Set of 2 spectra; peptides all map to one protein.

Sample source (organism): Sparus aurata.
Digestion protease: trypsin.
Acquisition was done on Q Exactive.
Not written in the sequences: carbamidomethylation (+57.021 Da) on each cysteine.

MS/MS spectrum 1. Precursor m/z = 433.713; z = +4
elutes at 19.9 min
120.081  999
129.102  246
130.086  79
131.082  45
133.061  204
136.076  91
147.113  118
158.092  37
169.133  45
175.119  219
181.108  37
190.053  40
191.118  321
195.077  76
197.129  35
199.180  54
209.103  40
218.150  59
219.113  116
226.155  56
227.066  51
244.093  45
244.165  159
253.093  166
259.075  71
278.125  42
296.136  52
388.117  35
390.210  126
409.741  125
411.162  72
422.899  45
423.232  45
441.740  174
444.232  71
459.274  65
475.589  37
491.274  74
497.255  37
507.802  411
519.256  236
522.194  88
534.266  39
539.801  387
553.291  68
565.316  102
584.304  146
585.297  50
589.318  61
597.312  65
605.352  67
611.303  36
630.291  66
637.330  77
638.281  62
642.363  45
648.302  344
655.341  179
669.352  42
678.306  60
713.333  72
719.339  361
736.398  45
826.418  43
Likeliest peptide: DQSAHDPVGRPIM[Oxidation]HR, probability 0.99
Fragment annotation: y1-NH3 (158.09); y1 (175.12); b2-NH3 (227.07); b2 (244.09); y7-CH4SO++ (409.74); y7++ (441.74); y11+++ (444.23); y8-CH4SO++ (459.27); y8++ (491.27); y9-CH4SO++ (507.80); b5-NH3 (522.19); y9++ (539.80); y10-CH4SO++ (565.32); y10++ (597.31); y5-CH4SO (605.35); y5 (669.35)
Likely co-fragmented peptide: KPM[Oxidation]VLGHEASGR (3+), giving b2 (226.16); y4 (390.21); y5 (519.26); b6 (642.36); y7 (713.33); y8 (826.42)

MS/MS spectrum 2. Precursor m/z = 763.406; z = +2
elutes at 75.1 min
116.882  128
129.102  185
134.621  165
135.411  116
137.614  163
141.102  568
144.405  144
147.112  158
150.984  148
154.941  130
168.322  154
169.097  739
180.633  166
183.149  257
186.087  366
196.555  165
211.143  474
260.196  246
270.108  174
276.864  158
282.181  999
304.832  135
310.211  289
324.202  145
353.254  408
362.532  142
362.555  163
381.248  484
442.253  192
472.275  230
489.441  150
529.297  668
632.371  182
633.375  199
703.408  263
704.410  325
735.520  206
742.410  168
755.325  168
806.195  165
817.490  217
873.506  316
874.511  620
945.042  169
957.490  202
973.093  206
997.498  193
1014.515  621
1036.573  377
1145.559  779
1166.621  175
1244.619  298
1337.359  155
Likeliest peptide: APLVMGNTNVGPDIK, probability 0.99
Fragment annotation: y1-H2O (129.10); a2 (141.10); y1 (147.11); b2 (169.10); internal-PL-CO (183.15); internal-PL (211.14); y2 (260.20); internal-GPD (270.11); b3 (282.18); internal-PLV (310.21); a4 (353.25); b4 (381.25); y4 (472.28); y5 (529.30); y7 (742.41); y9 (957.49); y10 (1014.52); y11 (1145.56); y12 (1244.62)

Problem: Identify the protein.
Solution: Xanthine dehydrogenase/oxidase (LOC115577014, A0A671YSL1).

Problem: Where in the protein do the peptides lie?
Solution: APLVMGNTNVGPDIK (251-265), DQSAHDPVGRPIMHR (557-571).

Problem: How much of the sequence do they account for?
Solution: 2% (30 of 1330 residues).